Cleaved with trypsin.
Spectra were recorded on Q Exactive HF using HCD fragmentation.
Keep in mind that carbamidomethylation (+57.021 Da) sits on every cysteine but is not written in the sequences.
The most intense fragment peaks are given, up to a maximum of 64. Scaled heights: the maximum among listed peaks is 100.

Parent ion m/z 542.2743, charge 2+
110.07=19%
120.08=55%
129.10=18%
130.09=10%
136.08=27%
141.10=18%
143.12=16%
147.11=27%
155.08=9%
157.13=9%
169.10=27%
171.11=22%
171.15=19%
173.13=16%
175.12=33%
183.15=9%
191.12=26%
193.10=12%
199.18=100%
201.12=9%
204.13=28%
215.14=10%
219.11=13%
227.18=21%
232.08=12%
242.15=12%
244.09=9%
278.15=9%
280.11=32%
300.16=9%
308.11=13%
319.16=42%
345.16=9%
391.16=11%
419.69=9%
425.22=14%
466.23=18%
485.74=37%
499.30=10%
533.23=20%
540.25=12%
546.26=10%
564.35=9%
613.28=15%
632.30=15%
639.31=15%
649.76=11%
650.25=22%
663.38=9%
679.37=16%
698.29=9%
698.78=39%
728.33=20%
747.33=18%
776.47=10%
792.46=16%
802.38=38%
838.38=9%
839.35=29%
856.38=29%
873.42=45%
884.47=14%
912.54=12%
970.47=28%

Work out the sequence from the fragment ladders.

With a charge of 2+, the precursor at m/z 542.2743 amounts to 1082.534 Da as a neutral molecule.

y series from the C-terminal end, starting value H2O + H+ (19.018):
y1 147.11: +128.09 = K
y2 278.15: +131.04 = M
y3 425.22: +147.07 = F
y4 540.25: +115.03 = D
y5 639.31: +99.06 = V
y6 802.38: +163.07 = Y
y7 873.42: +71.04 = A
y8 970.47: +97.05 = P
Going from the last y ion to the whole peptide (MH+): 113.07 = L/I

The matching peptide is IPAYVDFMK; 1082.547 Da is its calculated mass. Telling L from I takes more than these masses.

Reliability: fairly high, 90%
What each peak is: y1+ at 147.11, y2+ at 278.15, y3+ at 425.22, y4+ at 540.25, y5+ at 639.31, y6+ at 802.38, y7+ at 873.42, y8+ at 970.47, y8++ at 485.74, y1-H2O+ at 129.10, y1-NH3+ at 130.09, y7-NH3+ at 856.38, a2+ at 183.15, int PAYVD at 546.26, imm F at 120.08, imm Y at 136.08